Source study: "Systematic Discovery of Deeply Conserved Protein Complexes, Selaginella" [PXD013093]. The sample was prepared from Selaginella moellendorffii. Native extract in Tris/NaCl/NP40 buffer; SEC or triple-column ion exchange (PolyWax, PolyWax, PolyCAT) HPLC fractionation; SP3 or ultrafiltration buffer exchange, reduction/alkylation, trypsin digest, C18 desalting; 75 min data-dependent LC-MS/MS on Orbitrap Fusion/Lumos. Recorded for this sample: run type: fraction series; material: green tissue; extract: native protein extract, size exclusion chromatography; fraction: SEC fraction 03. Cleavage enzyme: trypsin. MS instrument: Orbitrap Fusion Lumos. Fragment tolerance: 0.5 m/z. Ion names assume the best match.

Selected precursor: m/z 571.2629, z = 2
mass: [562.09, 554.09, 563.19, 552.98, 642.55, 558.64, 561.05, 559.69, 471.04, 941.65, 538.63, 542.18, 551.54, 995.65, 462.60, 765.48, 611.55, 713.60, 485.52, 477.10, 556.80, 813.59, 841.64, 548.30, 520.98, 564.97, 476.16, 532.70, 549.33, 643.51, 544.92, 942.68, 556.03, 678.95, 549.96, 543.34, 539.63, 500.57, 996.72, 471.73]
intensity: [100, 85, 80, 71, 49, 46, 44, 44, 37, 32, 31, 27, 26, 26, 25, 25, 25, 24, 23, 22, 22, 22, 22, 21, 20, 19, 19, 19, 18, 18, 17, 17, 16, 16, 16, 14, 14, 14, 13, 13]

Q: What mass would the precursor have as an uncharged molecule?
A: First m/z − 1.00728, then × 2: 1140.511 Da.

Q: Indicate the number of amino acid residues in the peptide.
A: 9 residues in total.

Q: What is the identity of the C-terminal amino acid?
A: Lysine, K.

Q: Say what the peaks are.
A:
ion	m/z
y4	551.54
y6 +DM[+15.9949]	813.59
y7 +Q	941.65
b8	995.65
parent-H2O++	562.09
y7 iso1	942.68
b8 iso1	996.72

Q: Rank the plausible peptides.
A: AEQDM[+15.9949]QYIK (strong, 90%)